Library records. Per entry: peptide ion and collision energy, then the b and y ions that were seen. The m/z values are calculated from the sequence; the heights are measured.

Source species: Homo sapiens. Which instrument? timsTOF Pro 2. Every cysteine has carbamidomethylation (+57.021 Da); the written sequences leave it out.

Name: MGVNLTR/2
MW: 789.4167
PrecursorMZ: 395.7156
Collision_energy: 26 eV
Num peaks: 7
276.167 37 y2
389.251 58 y3
503.294 100 y4
515.265 25 b5
602.362 40 y5
616.312 13 b6
659.383 83 y6

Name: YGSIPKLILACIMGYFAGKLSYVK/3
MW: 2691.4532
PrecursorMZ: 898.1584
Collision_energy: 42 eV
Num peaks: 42
221.092 64 b2
246.181 28 y2
308.124 67 b3
369.231 26 y6++
421.208 85 b4
433.261 54 y8++
493.308 100 b9++
496.277 49 y4
506.795 79 y9++
528.826 60 b10++
588.327 43 y10++
608.842 54 b11++
609.361 39 y5
616.837 77 y11++
665.384 29 b12++
682.358 60 y12++
737.456 11 y6
759.415 23 b14++
759.440 51 b7
794.477 31 y7
818.915 28 y14++
840.946 68 b15++
865.514 37 y8
872.524 24 b8
967.518 45 y17++
978.510 24 b18++
985.608 64 b9
1012.583 33 y9
1042.557 29 b19++
1056.645 11 b10
1099.099 32 b20++
1136.633 42 y20++
1142.615 21 b21++
1175.646 51 y10
1193.176 42 y21++
1216.676 25 b11
1232.667 46 y11
1236.692 21 y22++
1273.681 16 b23++
1329.760 35 b12
1363.708 22 y12
1517.822 36 b14

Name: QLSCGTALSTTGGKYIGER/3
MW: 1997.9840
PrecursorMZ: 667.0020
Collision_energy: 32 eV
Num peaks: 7
242.150 85 b2
304.162 100 y2
383.216 77 y6++
546.234 82 b5
718.319 49 b7
831.403 38 b8
879.428 83 y17++

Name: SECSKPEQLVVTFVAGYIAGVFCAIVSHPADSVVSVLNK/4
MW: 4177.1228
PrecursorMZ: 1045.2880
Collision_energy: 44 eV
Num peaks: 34
374.240 57 y3
464.145 62 b4
530.242 56 b9++
560.340 28 y5
579.777 87 b10++
592.240 67 b5
629.311 95 b11++
659.409 65 y6
676.862 14 y13++
679.835 77 b12++
753.369 100 b13++
758.477 29 y7
802.903 59 b14++
818.335 28 b7
838.422 57 b15++
845.509 33 y8
866.932 63 b16++
972.006 49 y18++
1050.051 72 y20++
1059.478 34 b9
1085.570 66 y21++
1128.626 75 y11
1142.112 41 y22++
1158.546 30 b10
1223.644 29 y23++
1252.154 42 y24++
1257.614 29 b11
1265.685 84 y12
1287.673 15 y25++
1337.207 13 y26++
1352.717 30 y13
1358.662 13 b12
1510.799 33 y29++
1604.799 27 b14

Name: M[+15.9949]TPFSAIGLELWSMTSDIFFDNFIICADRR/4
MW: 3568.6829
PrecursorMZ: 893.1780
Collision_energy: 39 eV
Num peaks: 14
493.212 30 b4
651.281 38 b6
787.383 56 y12++
821.386 18 b8
843.925 29 y13++
901.438 27 y14++
903.483 31 y7
944.954 74 y15++
995.478 36 y16++
1060.998 16 y17++
1063.513 26 b10
1104.514 100 y18++
1176.597 69 b11
1254.096 36 y20++

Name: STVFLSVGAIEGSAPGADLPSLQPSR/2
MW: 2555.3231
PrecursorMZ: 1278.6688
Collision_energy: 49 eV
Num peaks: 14
262.151 100 y2
359.204 60 y3
435.224 18 b4
487.262 57 y4
548.308 15 b5
784.431 69 y7
862.467 43 b9
975.551 15 b10
1083.579 40 y10
1104.594 35 b11
1161.615 27 b12
1237.654 12 y12
1319.684 15 b14
1452.744 12 y15

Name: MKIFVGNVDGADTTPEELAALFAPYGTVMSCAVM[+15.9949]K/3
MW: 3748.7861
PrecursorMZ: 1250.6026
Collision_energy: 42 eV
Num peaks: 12
624.284 53 y5
624.308 30 b12++
711.316 100 y6
715.827 92 y13++
838.403 79 b16++
959.467 44 b18++
1160.580 56 b22++
1196.099 75 b23++
1247.609 13 b12
1359.611 31 y12
1405.191 27 b27++
1430.648 13 y13

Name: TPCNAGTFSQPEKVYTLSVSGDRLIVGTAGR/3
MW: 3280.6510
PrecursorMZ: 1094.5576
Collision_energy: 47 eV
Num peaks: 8
471.796 20 y9++
473.181 15 b4
529.309 32 y10++
750.928 34 y15++
849.356 35 b8
1064.447 17 b10
1109.613 100 y21++
1369.727 63 y26++

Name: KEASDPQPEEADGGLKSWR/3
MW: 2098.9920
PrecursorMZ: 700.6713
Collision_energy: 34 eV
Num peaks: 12
329.182 41 b3
416.214 44 b4
448.230 19 y3
531.241 100 b5
559.783 69 y10++
576.325 76 y4
672.831 86 y12++
746.431 44 y6
785.386 59 y14++
803.452 44 y7
989.516 61 y9
1118.559 37 y10